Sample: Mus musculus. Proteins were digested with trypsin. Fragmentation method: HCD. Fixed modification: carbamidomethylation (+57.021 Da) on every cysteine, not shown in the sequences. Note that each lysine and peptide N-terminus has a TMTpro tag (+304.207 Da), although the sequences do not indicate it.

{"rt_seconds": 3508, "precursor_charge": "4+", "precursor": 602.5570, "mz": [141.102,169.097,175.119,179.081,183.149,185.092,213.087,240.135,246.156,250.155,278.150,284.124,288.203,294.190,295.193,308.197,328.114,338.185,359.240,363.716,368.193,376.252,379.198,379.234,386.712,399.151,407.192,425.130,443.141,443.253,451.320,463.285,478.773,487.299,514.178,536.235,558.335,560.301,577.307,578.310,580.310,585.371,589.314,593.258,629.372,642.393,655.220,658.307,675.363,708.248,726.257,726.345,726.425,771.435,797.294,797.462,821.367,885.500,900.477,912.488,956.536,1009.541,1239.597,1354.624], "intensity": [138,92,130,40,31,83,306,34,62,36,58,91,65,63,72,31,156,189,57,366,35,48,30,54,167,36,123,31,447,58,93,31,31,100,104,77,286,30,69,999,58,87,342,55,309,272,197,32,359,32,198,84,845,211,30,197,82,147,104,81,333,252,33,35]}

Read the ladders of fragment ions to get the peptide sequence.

With m/z 602.5570 and charge 4+, the precursor has a neutral mass of 2406.199 Da.

Start at 19.018 (water plus a proton) and follow the y series from the C-terminus:
y1 175.119: +156.101 = R
y2 246.156: +71.037 = A
y3 359.240: +113.084 = L/I
y4 487.299: +128.059 = Q
y5 558.335: +71.036 = A
y6 629.372: +71.037 = A
y7 726.425: +97.053 = P
y8 797.462: +71.037 = A
y9 912.488: +115.026 = D
y10 1009.541: +97.053 = P
y12 1239.597: +230.056 = perhaps D + D
y13 1354.624: +115.027 = D
The gap from the last y ion to the whole peptide (MH+) is 1052.58, which corresponds to a stretch of undetermined residues

In the b series, reading runs from the N-terminus and begins at a proton (1.007):
b1 376.252: +375.245 = A with the terminal +304.21
b2 463.285: +87.033 = S
b3 578.310: +115.025 = D
b4 675.363: +97.053 = P
b6 885.500: +210.137 = a gap consistent with L/I + P
b7 956.536: +71.036 = A

Given the precursor mass, the b ion at 956.536 and the y ion at 1354.624 break bonds that are 97.05 apart: P

Together the steps give ASDP{210.137}APD{230.056}PDAPAAQLAR, with each open stretch written as its mass. Each L may be isoleucine.

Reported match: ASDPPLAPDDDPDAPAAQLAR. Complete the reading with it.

210.137: PL, 210.137 by calculation
230.056: DD, 230.054 by calculation
Total: 2406.199 Da calculated, 2406.199 Da from the precursor.

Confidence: near certain
Matched peaks: 141.102 [int(AP-CO)], 169.097 [int(AP)], 175.119 [y1+], 185.092 [int(DP-CO)], 213.087 [int(DP)], 240.135 [int(APA)], 246.156 [y2+], 284.124 [int(APD)], 308.197 [int(PPL)], 328.114 [int(PDD)], 359.240 [y3+], 363.716 [y7++], 368.193 [int(PAAQ)], 376.252 [b1+], 379.234 [int(PPLA)], 399.151 [int(APDD)], 443.141 [int(PDDD)], 463.285 [b2+], 487.299 [y4+], 558.335 [y5+], 560.301 [b3-H2O+], 578.310 [b3+], 629.372 [y6+], 655.220 [int(PDDDPD)], 675.363 [b4+], 726.345 [y14++], 726.425 [y7+], 797.462 [y8+], 885.500 [b6+], 912.488 [y9+], 956.536 [b7+], 1009.541 [y10+], 1239.597 [y12+], 1354.624 [y13+]